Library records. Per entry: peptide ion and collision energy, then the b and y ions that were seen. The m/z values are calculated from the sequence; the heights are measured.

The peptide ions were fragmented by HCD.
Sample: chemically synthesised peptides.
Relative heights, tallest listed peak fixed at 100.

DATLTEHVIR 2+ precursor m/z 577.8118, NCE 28
175.119 13 y1
187.071 22 b2
288.119 48 b3
288.203 12 y2
327.190 1 y5^2
377.714 15 y6^2
387.271 11 y3
401.203 6 b4
434.256 30 y7^2
484.780 64 y8^2
502.251 5 b5
520.298 20 y9^2
524.330 32 y4
631.293 2 b6
653.373 37 y5
754.421 100 y6
768.352 5 b7
867.505 33 y7
968.552 14 y8
980.505 4 b9

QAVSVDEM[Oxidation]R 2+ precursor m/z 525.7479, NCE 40
175.119 48 y1
200.103 72 b2
299.171 37 b3
322.154 38 y2
333.150 2 y5^2
386.203 2 b4
451.197 44 y3
566.224 100 y4
665.292 38 y5
752.324 98 y6
851.393 33 y7
876.377 1 b8
922.430 9 y8

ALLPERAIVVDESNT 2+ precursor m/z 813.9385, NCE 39
120.066 12 y1
185.128 100 b2
234.108 18 y2
298.213 8 b3
321.140 4 y3
376.227 2 b7^2
680.409 30 b6
751.446 27 b7
864.530 39 b8
963.599 54 b9
1062.667 19 b10
1177.694 88 b11
1306.737 15 b12
1329.664 19 y12
1393.769 5 b13

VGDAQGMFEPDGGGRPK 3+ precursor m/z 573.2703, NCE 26
147.113 7 y1
157.097 11 b2
244.166 5 y2
272.124 13 b3
286.169 11 y6^2
343.161 7 b4
392.209 78 y8^2
471.220 8 b5
571.331 26 y6
595.785 5 y11^2
624.296 33 y12^2
659.282 9 b7
686.358 20 y7
688.325 20 y13^2
723.843 19 y14^2
781.357 38 y15^2
783.411 59 y8
806.350 11 b8
809.868 100 y16^2
935.393 11 b9
1032.446 5 b10

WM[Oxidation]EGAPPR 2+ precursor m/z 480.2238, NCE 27
175.119 6 y1
272.172 5 y2
334.122 23 b2
369.224 51 y3
387.184 10 y7^2
440.262 7 y4
463.165 5 b3
497.283 48 y5
520.186 2 b4
591.223 4 b5
626.326 100 y6
773.361 30 y7

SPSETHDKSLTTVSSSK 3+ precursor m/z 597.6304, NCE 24
147.113 2 y1
185.092 19 b2
272.124 2 b3
321.177 2 y3
355.190 5 y7^2
401.167 5 b4
408.209 8 y4
441.701 30 b8^2
485.217 16 b9^2
502.214 2 b5
507.277 9 y5
519.295 7 y10^2
541.759 62 b10^2
576.809 7 y11^2
592.283 100 b11^2
608.325 25 y6
642.807 9 b12^2
645.338 11 y12^2
692.341 8 b13^2
695.862 17 y13^2
709.373 48 y7
735.857 3 b14^2
754.300 5 b7
760.384 11 y14^2
779.373 2 b15^2
803.900 83 y15^2
822.457 8 y8
822.889 3 b16^2
852.426 6 y16^2
882.395 5 b8
909.489 14 y9

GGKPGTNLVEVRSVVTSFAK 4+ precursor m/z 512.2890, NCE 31
115.050 1 b2
147.113 9 y1
183.113 1 y3^2
218.150 6 y2
243.145 3 b3
277.153 1 y5^2
306.659 3 b7^2
363.201 3 b8^2
365.217 3 y10^3
365.218 3 y3
397.219 2 b5
441.254 1 y12^3
452.250 5 y4
497.788 3 y9^2
498.267 8 b6
547.322 21 y10^2
553.298 12 y5
602.004 4 y17^3
611.843 100 y11^2
644.702 3 y18^3
648.357 1 b13^2
652.366 5 y6
661.377 77 y12^2
697.891 2 b14^2
717.919 12 y13^2
725.394 16 b8
774.941 3 y14^2